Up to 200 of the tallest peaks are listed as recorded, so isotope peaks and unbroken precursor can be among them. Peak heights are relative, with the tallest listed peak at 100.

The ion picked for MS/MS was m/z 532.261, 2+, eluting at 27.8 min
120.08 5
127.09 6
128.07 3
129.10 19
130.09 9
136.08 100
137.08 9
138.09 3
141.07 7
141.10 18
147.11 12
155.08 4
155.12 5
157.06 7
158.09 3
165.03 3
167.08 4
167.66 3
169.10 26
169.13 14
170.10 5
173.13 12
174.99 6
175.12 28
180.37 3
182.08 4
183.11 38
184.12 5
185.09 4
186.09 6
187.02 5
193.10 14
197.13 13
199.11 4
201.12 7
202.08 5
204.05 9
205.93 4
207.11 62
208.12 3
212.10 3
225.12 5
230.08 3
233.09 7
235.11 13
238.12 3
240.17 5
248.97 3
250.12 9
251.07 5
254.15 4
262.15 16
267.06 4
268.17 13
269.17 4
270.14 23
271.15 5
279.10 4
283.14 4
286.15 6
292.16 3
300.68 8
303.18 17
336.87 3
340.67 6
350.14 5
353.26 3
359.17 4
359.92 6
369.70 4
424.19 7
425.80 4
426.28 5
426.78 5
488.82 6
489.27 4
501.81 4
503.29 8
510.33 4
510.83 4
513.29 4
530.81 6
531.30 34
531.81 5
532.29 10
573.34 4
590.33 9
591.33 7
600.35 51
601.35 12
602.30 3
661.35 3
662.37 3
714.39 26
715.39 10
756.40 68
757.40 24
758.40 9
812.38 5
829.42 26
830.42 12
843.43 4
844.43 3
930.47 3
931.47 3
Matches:
1) AYDNPSIQR (99%)
PTMs: none; Elemental formula: C45H70N14O16; Explained intensity: 37%; Backbone bonds with an ion: 6 of 8; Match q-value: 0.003; Protein: Peptidase M20 (celE, A0A918UUI4); Protein positions: 253-261; Residues whose order the peaks leave open: A1-Y2, S6-I7
Explained peaks: 175.12 is y1 | 303.18 is y2 | 503.29 is y4 | 600.35 is y5 | 300.68 is y5++ | 714.39 is y6 | 829.42 is y7 | 235.11 is b2 | 350.14 is b3 | 158.09 is y1-NH3 | 286.15 is y2-NH3 | 292.16 is y5-NH3++ | 812.38 is y7-NH3 | 207.11 is a2 | 136.08 is Imm-Y | 137.08 is Imm-Y M+1 | 208.12 is a2 M+1 | 601.35 is y5 M+1 | 715.39 is y6 M+1 | 830.42 is y7 M+1

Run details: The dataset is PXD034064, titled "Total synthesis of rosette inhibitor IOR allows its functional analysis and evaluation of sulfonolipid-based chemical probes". Proteolytic enzyme: trypsin.